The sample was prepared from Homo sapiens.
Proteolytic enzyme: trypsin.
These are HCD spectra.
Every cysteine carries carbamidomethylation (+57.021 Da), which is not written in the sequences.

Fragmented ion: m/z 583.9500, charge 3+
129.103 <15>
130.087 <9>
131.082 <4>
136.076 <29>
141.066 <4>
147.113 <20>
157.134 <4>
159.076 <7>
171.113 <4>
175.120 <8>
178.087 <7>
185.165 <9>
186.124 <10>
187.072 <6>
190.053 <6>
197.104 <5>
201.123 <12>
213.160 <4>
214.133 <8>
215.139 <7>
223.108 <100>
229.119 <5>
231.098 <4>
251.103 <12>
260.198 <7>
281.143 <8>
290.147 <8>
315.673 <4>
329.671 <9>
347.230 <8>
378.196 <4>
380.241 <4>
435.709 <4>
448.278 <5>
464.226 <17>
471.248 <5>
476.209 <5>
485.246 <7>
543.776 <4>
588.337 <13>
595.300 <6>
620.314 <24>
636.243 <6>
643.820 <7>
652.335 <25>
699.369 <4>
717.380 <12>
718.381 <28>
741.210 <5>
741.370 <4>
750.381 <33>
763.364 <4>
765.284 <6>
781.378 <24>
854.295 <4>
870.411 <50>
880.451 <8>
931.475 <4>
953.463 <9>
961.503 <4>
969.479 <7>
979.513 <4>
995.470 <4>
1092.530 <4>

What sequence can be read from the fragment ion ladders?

Precursor m/z 583.9500, charge 3+, neutral mass 1748.828 Da.

Series: y; read from: C-terminus; start: water plus a proton (19.018):
y1 147.113: +128.095 = K
y2 260.198: +113.085 = L/I
y3 347.230: +87.032 = S
y4 448.278: +101.048 = T
y6 652.335: +204.057 = a gap that fits G + M(+15.99) (order open)
y7 781.378: +129.043 = E
y8 880.451: +99.073 = V
y9 995.470: +115.019 = D
y10 1092.530: +97.060 = P
Remaining mass between the last y ion and MH+: 657.31 = residues left unassigned

b ions read from the N-terminal end; the starting point is a proton (1.007):
b2 251.103: +250.096 = a gap that fits S + Y (order open)
b4 464.226: +213.123 = a gap that fits G + R, or N + V (order open)
b 870.411: +406.185 = residues left unassigned
b 969.479: +99.068 = V

The complement of y 1092.530 lies 194.09 from b 464.226: a gap that fits G + H, or P + P (order open)

These singly charged ions give only part of the sequence: (250.096 Da)(213.123 Da)(194.09 Da)PDVE(204.057 Da)TSLK. I and L are not distinguished.

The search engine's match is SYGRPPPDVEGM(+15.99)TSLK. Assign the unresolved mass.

250.096 = SY (calculated 250.095)
213.123 = GR (calculated 213.123)
194.09 = PP (calculated 194.106)
204.057 = GM(+15.99) (calculated 204.057)
Whole peptide: calculated 1748.840 Da, measured 1748.828.

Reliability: 90%
Explained peaks: {"223.108": "a2", "870.411": "b8", "750.381": "y14++", "136.076": "immonium Y", "718.381": "y14-CH4SO++", "652.335": "y6", "781.378": "y7", "147.113": "y1", "464.226": "b4", "129.103": "y1-H2O", "588.337": "y6-CH4SO", "717.380": "y7-CH4SO", "251.103": "b2", "201.123": "internal SL", "329.671": "b6++", "130.087": "y1-NH3", "281.143": "b5++", "880.451": "y8", "347.230": "y3", "214.133": "internal GR", "969.479": "b9", "159.076": "internal EG-CO", "485.246": "b9++", "260.198": "y2", "643.820": "y12++", "187.072": "internal EG", "595.300": "y11++", "448.278": "y4", "229.119": "internal VE", "995.470": "y9", "435.709": "b8++", "378.196": "b7++", "763.364": "y7-H2O", "741.370": "y14-H2O++", "1092.530": "y10", "931.475": "y9-CH4SO"}